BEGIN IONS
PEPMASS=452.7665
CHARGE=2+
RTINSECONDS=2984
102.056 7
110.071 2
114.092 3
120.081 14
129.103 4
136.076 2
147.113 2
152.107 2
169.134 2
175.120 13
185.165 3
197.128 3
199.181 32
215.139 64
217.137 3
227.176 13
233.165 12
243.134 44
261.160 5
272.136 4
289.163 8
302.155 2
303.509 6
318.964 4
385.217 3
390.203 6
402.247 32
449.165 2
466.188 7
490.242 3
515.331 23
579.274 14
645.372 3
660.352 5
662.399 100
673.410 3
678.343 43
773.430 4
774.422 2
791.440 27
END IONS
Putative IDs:
#1 LIVIC(+57.02)MR [0.90]
Modifications: carbamidomethylation on C5; Molecular formula: C39H73N11O9S2; Theoretical neutral mass: 903.5034 Da; Precursor mass error: +16.6 ppm; Observed mass: 903.518 Da; Order not fixed by the main ion series: C5-M6
Fragment matches: y1 (175.120) | a2 (199.181) | b2 (227.176) | y3-NH3 (449.165) | y3 (466.188) | y4 (579.274) | y5 (678.343)

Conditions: In terms of species, the sample is from Cohnella sp. Experimental condition: strain: 56 VKM B-36720; genome: JAZDQE000000000; material: culture supernatant (secretome); extract: in-gel tryptic digest. The peptides result from digestion with trypsin. Instrument and fragmentation method: Q Exactive HF, HCD.